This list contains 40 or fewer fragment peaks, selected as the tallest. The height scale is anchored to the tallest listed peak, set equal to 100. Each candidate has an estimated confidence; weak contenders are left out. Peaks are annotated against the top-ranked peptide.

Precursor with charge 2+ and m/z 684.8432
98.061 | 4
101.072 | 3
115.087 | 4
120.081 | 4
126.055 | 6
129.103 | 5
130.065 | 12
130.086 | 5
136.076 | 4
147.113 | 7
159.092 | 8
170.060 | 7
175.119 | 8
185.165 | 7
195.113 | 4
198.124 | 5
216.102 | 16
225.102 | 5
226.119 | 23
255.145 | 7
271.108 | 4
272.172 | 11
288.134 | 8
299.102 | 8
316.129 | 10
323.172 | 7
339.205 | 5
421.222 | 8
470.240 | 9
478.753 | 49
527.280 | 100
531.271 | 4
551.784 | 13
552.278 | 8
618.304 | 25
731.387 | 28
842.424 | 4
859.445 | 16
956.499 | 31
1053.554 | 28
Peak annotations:
  527.280 y9++
  478.753 y8++
  956.499 y8+
  1053.554 y9+
  731.387 y6+
  618.304 y5+
  226.119 internal PQ
  859.445 y7+
  272.172 y2+
  316.129 b2+
  470.240 y8-NH3++
  159.092 imm(W)
  175.119 y1+
  421.222 y7-H2O++
  288.134 a2+
  323.172 internal PPQ
  255.145 y2-NH3+
  339.205 internal PQI
  198.124 internal PQ-CO
  195.113 internal PP
  531.271 y4+
  842.424 y7-NH3+
  101.072 imm(Q)
Candidate sequences:
#1 WEPPQISC(+57.02)VPR | 99%
Modified residues: carbamidomethylation on C8
Chemical formula: C61H93N17O17S
Theoretical neutral mass: 1367.6656 Da
Backbone bonds with an ion: 8 of 10
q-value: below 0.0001
Source protein: Brevican core protein (BCAN, A0ABI7WQN2)
Taxon: Felis catus
Residues whose order the peaks leave open: W1-E2, C8-V9

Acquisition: Sample origin: Felis catus. Sample details: material: brain tissue; health: healthy. Digestion of the proteins employed trypsin. The fragmentation method was HCD, and the measurements were made on Q Exactive HF.